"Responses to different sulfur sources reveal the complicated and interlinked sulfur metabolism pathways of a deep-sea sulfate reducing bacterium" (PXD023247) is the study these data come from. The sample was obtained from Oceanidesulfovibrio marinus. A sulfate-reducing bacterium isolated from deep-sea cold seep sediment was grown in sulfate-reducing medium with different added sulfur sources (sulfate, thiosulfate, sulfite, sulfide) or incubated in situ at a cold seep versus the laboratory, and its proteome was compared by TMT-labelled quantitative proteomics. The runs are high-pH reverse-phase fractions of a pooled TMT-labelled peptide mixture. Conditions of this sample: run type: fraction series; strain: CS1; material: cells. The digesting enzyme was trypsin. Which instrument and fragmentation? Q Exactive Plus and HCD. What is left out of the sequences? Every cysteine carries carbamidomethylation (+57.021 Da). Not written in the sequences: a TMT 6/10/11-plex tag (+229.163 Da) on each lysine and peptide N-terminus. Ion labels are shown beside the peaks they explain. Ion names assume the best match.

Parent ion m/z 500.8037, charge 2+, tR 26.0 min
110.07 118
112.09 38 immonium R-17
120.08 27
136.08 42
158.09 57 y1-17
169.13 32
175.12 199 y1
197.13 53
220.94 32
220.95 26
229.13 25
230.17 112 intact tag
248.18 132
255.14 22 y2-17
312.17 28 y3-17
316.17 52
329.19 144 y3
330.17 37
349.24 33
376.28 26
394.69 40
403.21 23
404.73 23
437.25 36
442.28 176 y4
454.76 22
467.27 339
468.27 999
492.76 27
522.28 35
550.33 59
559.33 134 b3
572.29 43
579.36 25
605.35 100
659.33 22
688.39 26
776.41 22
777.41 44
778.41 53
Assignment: ITDIGPR
Est. probability: 90%
Next best: none
Modified residues: only the fixed ones
Elemental formula: C41[13C]4H78N11[15N]O13
Error: +1.3 ppm
Bonds covered: 3 of 6
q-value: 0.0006
Protein match: Dissimilatory-type sulfite reductase subunit beta (dsrB, A0A6P1ZKV4)
Residues: 18-24
Species: Oceanidesulfovibrio marinus
Residues the ladder does not order: I1-D3, G5-P6